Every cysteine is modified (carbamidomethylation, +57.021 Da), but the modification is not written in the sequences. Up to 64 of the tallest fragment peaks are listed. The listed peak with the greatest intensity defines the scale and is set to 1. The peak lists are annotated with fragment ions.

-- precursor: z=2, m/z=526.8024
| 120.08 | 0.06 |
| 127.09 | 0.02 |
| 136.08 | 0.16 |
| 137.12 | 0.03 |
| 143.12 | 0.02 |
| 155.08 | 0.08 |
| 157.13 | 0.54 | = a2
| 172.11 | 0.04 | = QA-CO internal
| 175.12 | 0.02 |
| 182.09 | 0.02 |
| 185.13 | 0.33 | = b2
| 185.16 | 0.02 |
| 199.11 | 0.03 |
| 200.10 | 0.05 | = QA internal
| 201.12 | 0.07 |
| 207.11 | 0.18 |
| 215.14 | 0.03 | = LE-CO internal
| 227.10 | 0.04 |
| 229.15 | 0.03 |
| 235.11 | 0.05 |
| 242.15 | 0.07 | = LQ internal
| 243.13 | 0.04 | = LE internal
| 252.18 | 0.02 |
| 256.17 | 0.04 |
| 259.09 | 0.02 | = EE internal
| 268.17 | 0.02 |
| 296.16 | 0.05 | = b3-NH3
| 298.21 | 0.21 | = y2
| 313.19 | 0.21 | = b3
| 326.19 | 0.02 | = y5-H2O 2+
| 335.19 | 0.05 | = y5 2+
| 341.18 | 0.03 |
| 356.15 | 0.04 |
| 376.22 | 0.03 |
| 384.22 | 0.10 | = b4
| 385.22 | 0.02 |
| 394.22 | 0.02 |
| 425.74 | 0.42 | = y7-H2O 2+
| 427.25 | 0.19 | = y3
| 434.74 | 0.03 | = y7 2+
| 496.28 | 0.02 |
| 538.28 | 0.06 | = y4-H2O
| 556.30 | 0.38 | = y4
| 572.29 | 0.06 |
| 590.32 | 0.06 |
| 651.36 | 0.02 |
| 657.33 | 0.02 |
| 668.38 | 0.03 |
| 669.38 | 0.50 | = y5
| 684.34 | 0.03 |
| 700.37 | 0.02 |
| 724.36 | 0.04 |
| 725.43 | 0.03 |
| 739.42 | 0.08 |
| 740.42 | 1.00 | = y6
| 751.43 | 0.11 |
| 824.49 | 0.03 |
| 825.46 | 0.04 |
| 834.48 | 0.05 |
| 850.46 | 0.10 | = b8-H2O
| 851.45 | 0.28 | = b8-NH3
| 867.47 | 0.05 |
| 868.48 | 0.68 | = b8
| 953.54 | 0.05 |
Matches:
1) ALQALEELR[+10.0083] - 99%
Mods: a heavy SILAC label on R9
Formula: C39[13C]6H79N9[15N]4O15
Intensity explained: 75%
Backbone bonds with an ion: 7 of 8
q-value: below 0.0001
Source protein: Plectin (PLEC, Q15149)
Protein positions: 1671-1679
Observed mass: 1051.590 Da

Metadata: Sample source (organism): Homo sapiens. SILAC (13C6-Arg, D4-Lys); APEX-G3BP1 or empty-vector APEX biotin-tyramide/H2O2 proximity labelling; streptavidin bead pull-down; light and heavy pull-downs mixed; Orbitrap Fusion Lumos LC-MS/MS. The sample: strain: PC-3; material: cells; extract: streptavidin pull-down of APEX-biotinylated proteins; silac mix: light empty-vector APEX control and heavy APEX-G3BP1. For digestion, trypsin was used. The mass spectrometer used was Orbitrap Fusion Lumos, with HCD as the fragmentation method.